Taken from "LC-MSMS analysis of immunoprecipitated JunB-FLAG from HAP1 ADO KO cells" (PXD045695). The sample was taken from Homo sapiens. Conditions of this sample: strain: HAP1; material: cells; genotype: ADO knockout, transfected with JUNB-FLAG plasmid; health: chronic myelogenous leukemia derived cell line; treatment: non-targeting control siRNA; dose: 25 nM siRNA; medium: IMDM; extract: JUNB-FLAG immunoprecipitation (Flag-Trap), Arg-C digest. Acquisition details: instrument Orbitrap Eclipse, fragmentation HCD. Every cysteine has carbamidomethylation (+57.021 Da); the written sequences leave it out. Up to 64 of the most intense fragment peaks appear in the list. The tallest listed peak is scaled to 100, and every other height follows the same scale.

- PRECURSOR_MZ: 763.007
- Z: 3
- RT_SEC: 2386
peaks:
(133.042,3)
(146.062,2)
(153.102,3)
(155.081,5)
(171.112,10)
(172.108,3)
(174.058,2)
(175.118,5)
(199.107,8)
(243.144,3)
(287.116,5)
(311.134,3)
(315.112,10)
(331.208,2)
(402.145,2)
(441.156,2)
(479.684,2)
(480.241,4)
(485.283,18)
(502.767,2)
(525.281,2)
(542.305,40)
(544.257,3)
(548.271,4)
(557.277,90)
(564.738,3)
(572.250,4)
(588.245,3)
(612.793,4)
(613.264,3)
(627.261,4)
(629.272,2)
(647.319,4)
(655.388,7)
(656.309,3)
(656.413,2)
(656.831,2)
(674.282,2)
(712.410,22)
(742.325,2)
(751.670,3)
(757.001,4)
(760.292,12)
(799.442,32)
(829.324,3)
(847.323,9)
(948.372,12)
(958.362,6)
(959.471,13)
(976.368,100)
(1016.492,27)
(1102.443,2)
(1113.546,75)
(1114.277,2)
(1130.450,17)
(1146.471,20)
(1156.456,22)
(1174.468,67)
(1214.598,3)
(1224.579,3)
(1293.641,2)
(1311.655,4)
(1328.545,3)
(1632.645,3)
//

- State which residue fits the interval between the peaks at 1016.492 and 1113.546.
  The spacing comes out at 97.054. That corresponds to proline (P), residue mass 97.053.

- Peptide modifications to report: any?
  Yes. To report: acetylation on the N-terminus.

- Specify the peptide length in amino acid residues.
  It has 22 residues.

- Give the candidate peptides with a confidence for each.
  (ac)-MEERGDSEPTPGCSGLGPGGVR, 99%

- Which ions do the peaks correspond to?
  immonium C(cam) (133.042); a1 (146.062); int. PG (155.081); int. GL (171.112); b1 (174.058); y1 (175.118); int. PT (199.107); y5^2 (243.144); int. PGC (315.112); y3 (331.208); int. PGCS (402.145); b8-H2O^2 (479.684); y10^2 (480.241); y5 (485.283); y6-NH3 (525.281); y6 (542.305); y12-H2O^2 (548.271); y12^2 (557.277); int. PGCSGL (572.250); b4 (588.245); b5-H2O (627.261); y14-H2O^2 (647.319); y7 (655.388); y8 (712.410); precursor-H2O^3 (757.001); b6 (760.292); y9 (799.442); b7 (847.323); a8 (948.372); b8-H2O (958.362); y10 (959.471); b8 (976.368); y11 (1016.492); y12 (1113.546); a10 (1146.471); b10-H2O (1156.456); b10 (1174.468); y13 (1214.598); y14-H2O (1293.641); y14 (1311.655); b12 (1328.545)

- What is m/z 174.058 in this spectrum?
  Peak at m/z 174.058, assigned b1: the first residue (M), charge 1+.